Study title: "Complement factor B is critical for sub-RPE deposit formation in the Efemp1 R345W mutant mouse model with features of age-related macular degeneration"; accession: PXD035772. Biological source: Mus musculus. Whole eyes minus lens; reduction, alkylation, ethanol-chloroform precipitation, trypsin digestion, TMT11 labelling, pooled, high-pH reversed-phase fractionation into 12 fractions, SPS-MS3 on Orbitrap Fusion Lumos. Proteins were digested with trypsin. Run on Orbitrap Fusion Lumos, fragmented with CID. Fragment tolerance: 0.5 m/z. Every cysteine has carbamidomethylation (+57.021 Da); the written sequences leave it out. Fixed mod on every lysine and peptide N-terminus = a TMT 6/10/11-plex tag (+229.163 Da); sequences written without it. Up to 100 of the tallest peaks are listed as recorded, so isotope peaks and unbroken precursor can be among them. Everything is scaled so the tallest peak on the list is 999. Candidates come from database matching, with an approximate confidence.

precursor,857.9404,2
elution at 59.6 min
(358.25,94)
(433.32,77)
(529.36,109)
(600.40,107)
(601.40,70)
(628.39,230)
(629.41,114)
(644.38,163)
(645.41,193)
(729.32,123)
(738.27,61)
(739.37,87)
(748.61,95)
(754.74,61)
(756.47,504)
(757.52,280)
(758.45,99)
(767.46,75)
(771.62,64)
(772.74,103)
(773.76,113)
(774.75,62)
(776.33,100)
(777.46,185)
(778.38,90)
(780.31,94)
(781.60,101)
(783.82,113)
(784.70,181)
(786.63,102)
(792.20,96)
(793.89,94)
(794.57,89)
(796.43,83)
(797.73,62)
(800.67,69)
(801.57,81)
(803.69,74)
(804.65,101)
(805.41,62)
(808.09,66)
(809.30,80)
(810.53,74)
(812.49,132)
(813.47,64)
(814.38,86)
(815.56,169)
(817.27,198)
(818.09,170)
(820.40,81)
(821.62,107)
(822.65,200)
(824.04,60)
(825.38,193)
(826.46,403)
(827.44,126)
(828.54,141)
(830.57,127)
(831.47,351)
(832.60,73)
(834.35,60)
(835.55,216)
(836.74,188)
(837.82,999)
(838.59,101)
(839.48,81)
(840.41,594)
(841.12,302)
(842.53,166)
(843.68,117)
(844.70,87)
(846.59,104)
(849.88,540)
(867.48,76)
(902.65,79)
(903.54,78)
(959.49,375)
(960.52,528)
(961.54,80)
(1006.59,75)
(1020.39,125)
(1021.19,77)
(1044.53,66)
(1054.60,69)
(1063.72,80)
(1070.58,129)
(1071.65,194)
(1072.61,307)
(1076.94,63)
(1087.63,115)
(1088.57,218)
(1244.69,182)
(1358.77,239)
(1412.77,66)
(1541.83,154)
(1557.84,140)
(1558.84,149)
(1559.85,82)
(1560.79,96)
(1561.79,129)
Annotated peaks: 358.25 b1, 529.36 b3, 600.40 a4, 628.39 b4, 629.41 b4 13C, 644.38 y6, 738.27 b5-H2O, 739.37 b5-NH3, 756.47 b5, 757.52 b5 13C, 825.38 a6, 835.55 b6-H2O, 849.88 precursor-NH3 2+, 959.49 y9, 1054.60 b8-NH3, 1071.65 b8, 1087.63 y10
Proposed peptides: {"QNGVQPSMPTAAER": "90%"}
Mods: only the fixed ones
Formula: C68[13C]4H120N21[15N]O24S
Monoisotopic mass: 1713.8671 Da
Bonds covered: 5 of 13
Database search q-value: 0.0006
From protein: Coiled-coil-helix-coiled-coil-helix domain-containing protein 7 (Chchd7, Q8K2Q5)
Protein positions: 60-73
Protein's organism: Mus musculus
Measured neutral mass: 1713.866 Da
Order taken from the database: N2-G3, P6-M8, P9-R14